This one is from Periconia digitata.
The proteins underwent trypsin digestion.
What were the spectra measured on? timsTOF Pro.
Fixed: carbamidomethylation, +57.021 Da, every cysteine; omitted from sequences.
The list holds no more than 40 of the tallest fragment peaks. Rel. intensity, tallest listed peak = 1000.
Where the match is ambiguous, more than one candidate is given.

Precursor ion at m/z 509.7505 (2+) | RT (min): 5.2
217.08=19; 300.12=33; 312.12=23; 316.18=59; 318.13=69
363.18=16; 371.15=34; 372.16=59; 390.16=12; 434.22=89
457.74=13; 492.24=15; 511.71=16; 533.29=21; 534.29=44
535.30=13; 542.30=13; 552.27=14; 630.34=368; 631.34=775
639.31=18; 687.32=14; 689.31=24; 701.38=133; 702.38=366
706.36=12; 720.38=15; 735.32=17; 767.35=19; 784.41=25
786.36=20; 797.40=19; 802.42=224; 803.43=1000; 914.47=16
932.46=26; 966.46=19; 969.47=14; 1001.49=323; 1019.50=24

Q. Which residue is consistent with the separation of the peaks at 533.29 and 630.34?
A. Spacing 97.05 -> proline (P), residue mass 97.05.

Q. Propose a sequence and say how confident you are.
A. SETAPVAESK (almost certain, 99%)

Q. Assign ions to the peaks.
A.
  217.08 b2
  300.12 b3-18
  318.13 b3
  363.18 y3
  371.15 b4-18
  434.22 y4
  533.29 y5
  630.34 y6
  701.38 y7
  767.35 b8-18
  784.41 y8-18
  802.42 y8

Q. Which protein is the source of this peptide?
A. PH domain-containing protein (PDIGIT_LOCUS1095, A0A9W4U303), residues 635 to 644.

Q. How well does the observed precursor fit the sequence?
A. Theoretical m/z = 509.7562, thus error = -11.2 ppm.